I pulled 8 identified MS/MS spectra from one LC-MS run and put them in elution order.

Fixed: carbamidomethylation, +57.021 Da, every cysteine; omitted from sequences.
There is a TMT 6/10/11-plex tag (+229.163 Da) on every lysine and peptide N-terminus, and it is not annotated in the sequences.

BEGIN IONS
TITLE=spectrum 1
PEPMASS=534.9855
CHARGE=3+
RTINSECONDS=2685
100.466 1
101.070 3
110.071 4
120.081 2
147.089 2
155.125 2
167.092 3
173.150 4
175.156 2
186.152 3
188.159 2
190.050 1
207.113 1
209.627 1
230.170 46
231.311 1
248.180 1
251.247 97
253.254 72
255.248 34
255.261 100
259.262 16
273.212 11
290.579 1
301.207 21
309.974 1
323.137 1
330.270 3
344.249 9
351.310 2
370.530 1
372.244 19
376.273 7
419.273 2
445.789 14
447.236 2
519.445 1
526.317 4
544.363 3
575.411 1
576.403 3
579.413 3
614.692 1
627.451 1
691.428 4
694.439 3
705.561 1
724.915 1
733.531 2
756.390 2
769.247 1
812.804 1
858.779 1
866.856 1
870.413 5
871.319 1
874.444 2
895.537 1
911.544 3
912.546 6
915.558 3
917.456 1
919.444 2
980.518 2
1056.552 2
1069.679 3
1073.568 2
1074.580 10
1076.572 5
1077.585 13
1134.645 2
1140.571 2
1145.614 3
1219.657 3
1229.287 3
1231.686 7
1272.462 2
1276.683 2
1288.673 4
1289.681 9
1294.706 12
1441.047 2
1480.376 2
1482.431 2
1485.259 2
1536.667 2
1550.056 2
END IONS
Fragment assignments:
ion	m/z
whole tag	230.170
a1	273.212
b1	301.207
a2	344.249
b2	372.244
y1	376.273
b4	526.317
y2	733.531
b8	870.413
y7	1134.645
y8	1231.686
Suggested sequence: AAPGGGDDKK, probability 90%

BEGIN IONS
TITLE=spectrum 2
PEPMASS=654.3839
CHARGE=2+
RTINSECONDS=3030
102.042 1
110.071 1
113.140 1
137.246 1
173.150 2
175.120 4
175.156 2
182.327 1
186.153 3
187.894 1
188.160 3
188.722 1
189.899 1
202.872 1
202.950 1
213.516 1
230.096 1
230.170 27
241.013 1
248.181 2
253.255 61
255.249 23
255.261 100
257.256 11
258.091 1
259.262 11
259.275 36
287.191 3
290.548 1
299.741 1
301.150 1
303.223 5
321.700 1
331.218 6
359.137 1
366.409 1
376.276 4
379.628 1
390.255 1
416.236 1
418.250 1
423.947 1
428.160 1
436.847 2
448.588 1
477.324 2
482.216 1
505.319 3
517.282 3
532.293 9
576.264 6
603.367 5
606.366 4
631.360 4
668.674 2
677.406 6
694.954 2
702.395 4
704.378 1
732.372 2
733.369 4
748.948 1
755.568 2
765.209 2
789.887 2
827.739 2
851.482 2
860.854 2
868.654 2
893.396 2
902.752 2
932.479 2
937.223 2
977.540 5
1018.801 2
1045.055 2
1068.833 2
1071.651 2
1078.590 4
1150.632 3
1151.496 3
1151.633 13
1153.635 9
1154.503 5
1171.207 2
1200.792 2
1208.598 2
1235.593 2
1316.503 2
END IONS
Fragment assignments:
ion	m/z
whole tag	230.170
a1	303.223
b1	331.218
y1	376.276
a2	390.255
b2	418.250
y2	505.319
b3	532.293
a4	603.367
y3	606.366
b4	631.360
y4	677.406
b5	702.395
y7	977.540
Suggested sequence: TSNVATEK, probability 90%

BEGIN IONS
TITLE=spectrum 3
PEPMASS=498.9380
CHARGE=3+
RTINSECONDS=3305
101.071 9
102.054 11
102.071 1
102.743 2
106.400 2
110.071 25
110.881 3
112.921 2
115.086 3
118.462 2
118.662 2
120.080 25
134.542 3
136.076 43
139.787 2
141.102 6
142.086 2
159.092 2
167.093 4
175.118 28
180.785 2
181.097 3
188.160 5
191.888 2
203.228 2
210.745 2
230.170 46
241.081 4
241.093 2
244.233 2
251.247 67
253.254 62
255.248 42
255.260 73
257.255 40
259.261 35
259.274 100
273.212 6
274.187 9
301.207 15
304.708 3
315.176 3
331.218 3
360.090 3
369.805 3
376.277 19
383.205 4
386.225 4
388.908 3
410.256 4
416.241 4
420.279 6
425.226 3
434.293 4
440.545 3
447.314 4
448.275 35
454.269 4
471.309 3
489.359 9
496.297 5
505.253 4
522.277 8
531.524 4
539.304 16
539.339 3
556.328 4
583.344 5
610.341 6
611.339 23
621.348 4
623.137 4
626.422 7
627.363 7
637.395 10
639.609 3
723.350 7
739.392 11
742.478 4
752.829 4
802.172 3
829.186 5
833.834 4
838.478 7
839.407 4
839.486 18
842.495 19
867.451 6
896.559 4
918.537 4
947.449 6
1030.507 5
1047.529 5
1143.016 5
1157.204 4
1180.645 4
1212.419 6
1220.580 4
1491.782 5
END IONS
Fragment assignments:
ion	m/z
imm. Q	101.071
imm. E	102.054
imm. F	120.080
imm. Y	136.076
y1	175.118
whole tag	230.170
a1	273.212
b1	301.207
y2	331.218
a2	420.279
b2	448.275
y4-NH3	539.304
y4	556.328
a3	583.344
y5-NH3	610.341
b3	611.339
y5	627.363
b4	739.392
y7-NH3	867.451
y8-NH3	1030.507
y8	1047.529
Suggested sequence: AFYQEAPQRR, probability 99%

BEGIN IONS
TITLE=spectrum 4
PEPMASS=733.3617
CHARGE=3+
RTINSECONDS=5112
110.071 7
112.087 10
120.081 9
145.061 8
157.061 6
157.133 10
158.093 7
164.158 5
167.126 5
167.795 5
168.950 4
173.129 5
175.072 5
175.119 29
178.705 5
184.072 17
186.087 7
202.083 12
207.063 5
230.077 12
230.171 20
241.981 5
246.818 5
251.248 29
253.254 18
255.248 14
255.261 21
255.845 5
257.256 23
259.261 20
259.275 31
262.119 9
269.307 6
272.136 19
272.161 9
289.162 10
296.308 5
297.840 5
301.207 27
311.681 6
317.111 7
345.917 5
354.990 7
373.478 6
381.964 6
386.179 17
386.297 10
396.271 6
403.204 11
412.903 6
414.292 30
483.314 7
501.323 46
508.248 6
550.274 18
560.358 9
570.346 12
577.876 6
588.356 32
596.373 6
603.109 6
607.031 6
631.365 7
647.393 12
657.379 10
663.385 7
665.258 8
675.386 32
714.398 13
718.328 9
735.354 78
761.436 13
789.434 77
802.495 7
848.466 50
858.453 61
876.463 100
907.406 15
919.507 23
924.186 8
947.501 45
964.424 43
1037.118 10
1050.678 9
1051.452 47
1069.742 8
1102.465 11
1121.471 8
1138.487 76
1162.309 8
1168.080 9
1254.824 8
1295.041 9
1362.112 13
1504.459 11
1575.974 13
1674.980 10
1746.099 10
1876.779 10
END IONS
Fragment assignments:
ion	m/z
imm. R-NH3	112.087
imm. F	120.081
int(SG)	145.061
int(SS-H2O)	157.061
y1-NH3	158.093
int(SS)	175.072
y1	175.119
int(SGG-H2O)	184.072
int(GQ)	186.087
int(SGG)	202.083
int(GGD)	230.077
whole tag	230.171
int(FN)	262.119
y2-NH3	272.136
int(SAL)	272.161
y2	289.162
b1	301.207
int(SGGD)	317.111
y3-NH3	386.179
a2	386.297
y3	403.204
b2	414.292
b3-H2O	483.314
b3	501.323
y4	550.274
a4	560.358
b4-H2O	570.346
b4	588.356
a5	647.393
b5-H2O	657.379
b5	675.386
b6-H2O	714.398
y6-NH3	718.328
y6	735.354
a7	761.436
b7	789.434
a8	848.466
b8-H2O	858.453
b8	876.463
y8	907.406
a9	919.507
b9	947.501
y9	964.424
y10	1051.452
y11-NH3	1121.471
y11	1138.487
Suggested sequence: ALSSSGGSALSSGGDGQFNNR, probability 99%

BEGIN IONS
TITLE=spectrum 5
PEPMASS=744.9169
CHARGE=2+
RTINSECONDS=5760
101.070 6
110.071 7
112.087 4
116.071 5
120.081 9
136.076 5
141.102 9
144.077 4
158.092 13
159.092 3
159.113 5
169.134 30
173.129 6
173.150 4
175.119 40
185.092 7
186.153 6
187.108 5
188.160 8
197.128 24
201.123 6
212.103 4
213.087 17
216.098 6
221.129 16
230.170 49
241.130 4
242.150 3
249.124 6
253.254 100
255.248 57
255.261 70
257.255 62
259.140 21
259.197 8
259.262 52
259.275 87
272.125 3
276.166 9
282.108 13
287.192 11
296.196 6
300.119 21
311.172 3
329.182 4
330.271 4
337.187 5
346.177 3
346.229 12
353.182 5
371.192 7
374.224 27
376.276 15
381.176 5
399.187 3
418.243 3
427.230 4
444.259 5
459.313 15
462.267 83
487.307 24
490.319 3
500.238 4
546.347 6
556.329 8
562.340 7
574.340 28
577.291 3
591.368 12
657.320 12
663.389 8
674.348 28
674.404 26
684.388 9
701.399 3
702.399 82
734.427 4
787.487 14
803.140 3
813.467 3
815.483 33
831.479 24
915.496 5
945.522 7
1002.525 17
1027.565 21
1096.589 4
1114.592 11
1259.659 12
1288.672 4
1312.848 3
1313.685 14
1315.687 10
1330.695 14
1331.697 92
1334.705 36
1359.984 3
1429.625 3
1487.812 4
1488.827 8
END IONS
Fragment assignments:
ion	m/z
imm. Q	101.070
imm. R-NH3	112.087
y1-NH3	158.092
y1	175.119
whole tag	230.170
y2-NH3	259.140
a1	259.197
y2	276.166
int(PDS-H2O)	282.108
b1	287.192
int(PDS)	300.119
int(LSQ-H2O)	311.172
int(LSQ)	329.182
a2	346.229
b2	374.224
int(PDSV)	399.187
y4-H2O	444.259
a3	459.313
y4	462.267
b3	487.307
int(PDSVT)	500.238
a4	546.347
b4-H2O	556.329
b4	574.340
y5	577.291
y6-NH3	657.320
y6	674.348
a5	674.404
b5-H2O	684.388
b5	702.399
a6	787.487
b6	815.483
y8	915.496
y9	1002.525
b8	1027.565
b9-H2O	1096.589
b9	1114.592
prec	1488.827
Suggested sequence: GSLSQLPDSVTR, probability 99%

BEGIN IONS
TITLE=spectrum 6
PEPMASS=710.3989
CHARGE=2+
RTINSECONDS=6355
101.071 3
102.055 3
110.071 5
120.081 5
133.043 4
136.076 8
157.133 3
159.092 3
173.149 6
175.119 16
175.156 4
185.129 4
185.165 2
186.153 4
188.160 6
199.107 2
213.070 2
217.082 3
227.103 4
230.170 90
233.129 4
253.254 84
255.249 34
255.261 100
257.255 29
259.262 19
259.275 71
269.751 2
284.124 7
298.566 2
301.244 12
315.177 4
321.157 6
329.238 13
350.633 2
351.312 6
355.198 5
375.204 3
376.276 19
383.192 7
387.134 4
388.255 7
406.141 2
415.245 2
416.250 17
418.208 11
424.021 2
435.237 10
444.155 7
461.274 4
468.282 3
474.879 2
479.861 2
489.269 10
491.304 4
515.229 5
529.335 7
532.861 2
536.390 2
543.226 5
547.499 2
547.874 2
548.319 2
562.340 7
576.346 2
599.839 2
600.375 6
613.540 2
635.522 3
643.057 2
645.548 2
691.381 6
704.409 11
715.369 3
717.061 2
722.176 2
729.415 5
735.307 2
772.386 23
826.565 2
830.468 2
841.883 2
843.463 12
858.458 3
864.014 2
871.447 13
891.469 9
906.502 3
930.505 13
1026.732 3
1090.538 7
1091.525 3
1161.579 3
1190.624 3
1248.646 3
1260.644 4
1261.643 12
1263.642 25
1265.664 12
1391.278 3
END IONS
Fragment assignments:
ion	m/z
imm. E	102.055
imm. W	159.092
whole tag	230.170
y1	376.276
a1	388.255
b1	416.250
y2	491.304
b2	529.335
y3	562.340
b3	600.375
y4	691.381
b4	729.415
a5	830.468
b5	858.458
y6	891.469
Suggested sequence: WIAEEADK, probability 90%

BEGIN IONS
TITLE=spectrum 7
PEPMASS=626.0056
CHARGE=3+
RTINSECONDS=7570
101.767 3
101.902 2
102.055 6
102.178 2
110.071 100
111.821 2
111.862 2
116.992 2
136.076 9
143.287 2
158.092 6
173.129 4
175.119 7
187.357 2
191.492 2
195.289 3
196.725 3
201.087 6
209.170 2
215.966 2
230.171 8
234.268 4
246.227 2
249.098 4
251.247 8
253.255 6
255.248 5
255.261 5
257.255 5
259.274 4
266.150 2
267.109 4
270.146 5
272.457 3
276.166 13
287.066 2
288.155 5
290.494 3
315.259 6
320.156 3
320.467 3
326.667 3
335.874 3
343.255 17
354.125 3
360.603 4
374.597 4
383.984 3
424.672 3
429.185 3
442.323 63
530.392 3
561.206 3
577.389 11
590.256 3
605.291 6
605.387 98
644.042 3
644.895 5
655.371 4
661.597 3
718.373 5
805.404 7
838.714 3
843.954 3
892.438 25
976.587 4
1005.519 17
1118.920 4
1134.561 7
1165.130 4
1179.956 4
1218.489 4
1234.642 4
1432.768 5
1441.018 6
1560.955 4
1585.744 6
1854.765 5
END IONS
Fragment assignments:
ion	m/z
imm. E	102.055
imm. H	110.071
imm. Y	136.076
y1-NH3	158.092
y1	175.119
int(AE)	201.087
whole tag	230.171
int(HE-H2O)	249.098
int(HE)	267.109
int(LSS-H2O)	270.146
y2	276.166
int(LSS)	288.155
a1	315.259
b1	343.255
b2	442.323
a3	577.389
y5	605.291
b3	605.387
y6	718.373
y7	805.404
y8	892.438
y9	1005.519
y10	1134.561
Suggested sequence: LVYHELSSLAEETR, probability 99%

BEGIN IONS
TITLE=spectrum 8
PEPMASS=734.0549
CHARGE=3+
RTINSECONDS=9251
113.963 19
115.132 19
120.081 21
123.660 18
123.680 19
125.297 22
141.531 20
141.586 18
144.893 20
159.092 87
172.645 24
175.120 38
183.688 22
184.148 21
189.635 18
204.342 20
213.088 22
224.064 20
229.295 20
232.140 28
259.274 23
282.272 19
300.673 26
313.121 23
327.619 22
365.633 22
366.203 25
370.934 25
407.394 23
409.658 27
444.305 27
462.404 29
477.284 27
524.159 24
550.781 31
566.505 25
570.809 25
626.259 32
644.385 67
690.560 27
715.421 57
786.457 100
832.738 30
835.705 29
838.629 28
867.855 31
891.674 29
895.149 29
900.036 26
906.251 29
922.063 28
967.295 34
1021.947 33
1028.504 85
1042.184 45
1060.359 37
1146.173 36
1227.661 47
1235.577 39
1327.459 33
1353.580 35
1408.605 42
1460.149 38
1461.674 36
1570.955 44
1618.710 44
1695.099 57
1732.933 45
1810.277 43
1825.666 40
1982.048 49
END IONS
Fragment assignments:
ion	m/z
imm. W	159.092
y1	175.120
y2	232.140
b2	444.305
b4	644.385
b5	715.421
b6	786.457
y9	1028.504
Suggested sequence: TIAEAAWTVPDINVEEGR, probability 90%

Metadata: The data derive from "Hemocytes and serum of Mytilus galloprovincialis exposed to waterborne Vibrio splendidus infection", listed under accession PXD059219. The sample is from Mytilus galloprovincialis. Sample conditions: run type: fraction series; material: hemocytes; tmt mix: 5 control and 5 Vibrio splendidus infected pools; fraction: high pH fraction 4. The proteins were cleaved with trypsin. MS used: LTQ Orbitrap Elite.